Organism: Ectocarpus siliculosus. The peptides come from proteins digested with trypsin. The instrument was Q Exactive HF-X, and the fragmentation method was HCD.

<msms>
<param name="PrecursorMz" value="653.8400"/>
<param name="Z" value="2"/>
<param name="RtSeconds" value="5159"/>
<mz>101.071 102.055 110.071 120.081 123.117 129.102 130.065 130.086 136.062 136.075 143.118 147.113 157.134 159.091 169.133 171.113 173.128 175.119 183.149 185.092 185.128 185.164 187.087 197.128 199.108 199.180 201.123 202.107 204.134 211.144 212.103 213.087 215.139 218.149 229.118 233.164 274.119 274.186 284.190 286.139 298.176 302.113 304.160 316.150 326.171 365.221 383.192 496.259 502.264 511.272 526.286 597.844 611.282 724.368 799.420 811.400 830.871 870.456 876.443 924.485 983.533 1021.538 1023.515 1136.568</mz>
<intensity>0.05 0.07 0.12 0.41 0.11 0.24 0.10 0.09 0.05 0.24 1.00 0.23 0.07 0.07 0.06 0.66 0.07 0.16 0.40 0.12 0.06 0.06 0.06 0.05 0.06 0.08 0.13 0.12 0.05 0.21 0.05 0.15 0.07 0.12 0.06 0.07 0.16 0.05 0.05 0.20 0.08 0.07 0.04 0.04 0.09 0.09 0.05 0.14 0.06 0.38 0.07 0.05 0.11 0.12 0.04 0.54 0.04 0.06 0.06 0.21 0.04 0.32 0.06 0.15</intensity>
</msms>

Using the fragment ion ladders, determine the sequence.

Since the precursor at m/z 653.8400 has charge 2+, its neutral mass is 1305.665 Da.

Take water plus a proton (19.018) as the start and read the y series from the C-terminus:
y1 147.113: +128.095 = K
y2 218.149: +71.036 = A
y3 365.221: +147.072 = F
y4 496.259: +131.038 = M
y5 611.282: +115.023 = D
y6 724.368: +113.086 = L/I
y7 811.400: +87.032 = S
y8 924.485: +113.085 = L/I
y9 1021.538: +97.053 = P
y10 1136.568: +115.030 = D
Difference between MH+ and the last y ion: 170.10 = maybe A + V, or G + L/I; order not shown

b ladder as read from the N-terminus, with a proton (1.007) as the base:
b2 171.113: +170.106 = maybe A + V, or G + L/I; order not shown
b3 286.139: +115.026 = D
b4 383.192: +97.053 = P

From these steps alone: (170.106 Da)DPLSLDMFAK. Leu and Ile weigh the same, so both are written L.

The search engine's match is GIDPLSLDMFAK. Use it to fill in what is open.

GI weighs 170.106, for the gap of 170.106.
Whole peptide: calculated 1305.664 Da, measured 1305.665.

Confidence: 0.99
Labelled peaks: 120.081 Imm-F, 129.102 y1-18, 130.086 y1-17, 143.118 a2, 147.113 y1, 171.113 b2, 183.149 int PL-28, 185.092 int DP-28, 201.123 y2-17, 211.144 int PL, 213.087 int DP, 218.149 y2, 229.118 int ID, 286.139 b3, 298.176 int PLS, 316.150 int SLD, 326.171 int IDP, 365.221 y3, 383.192 b4, 496.259 y4, 502.264 y9-18(2+), 511.272 y9(2+), 526.286 int PLSLD, 611.282 y5, 724.368 y6, 811.400 y7, 924.485 y8, 1021.538 y9, 1136.568 y10